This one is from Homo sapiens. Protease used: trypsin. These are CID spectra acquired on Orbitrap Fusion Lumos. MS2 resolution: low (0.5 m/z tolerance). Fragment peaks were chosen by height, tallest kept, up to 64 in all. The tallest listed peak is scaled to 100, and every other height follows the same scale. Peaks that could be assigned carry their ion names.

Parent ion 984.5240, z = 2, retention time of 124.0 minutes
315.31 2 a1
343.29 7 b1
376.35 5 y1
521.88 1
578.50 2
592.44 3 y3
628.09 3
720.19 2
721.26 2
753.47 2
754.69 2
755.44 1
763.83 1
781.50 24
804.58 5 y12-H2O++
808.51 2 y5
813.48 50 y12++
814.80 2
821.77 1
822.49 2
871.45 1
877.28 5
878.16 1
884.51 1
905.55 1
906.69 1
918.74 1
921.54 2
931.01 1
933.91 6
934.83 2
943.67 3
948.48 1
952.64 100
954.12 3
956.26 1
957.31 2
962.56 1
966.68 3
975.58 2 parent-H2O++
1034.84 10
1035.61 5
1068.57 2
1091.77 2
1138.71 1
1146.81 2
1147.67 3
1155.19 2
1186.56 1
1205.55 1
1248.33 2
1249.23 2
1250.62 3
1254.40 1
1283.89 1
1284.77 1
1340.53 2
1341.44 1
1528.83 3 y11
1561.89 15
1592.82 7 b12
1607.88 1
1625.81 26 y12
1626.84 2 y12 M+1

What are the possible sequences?
#1 [+229.1629]-IPPSEM[+15.9949]FLSETDK[+229.1629]	very high

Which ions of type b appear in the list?
b1 and b12.

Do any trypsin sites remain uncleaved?
Missed sites: 0.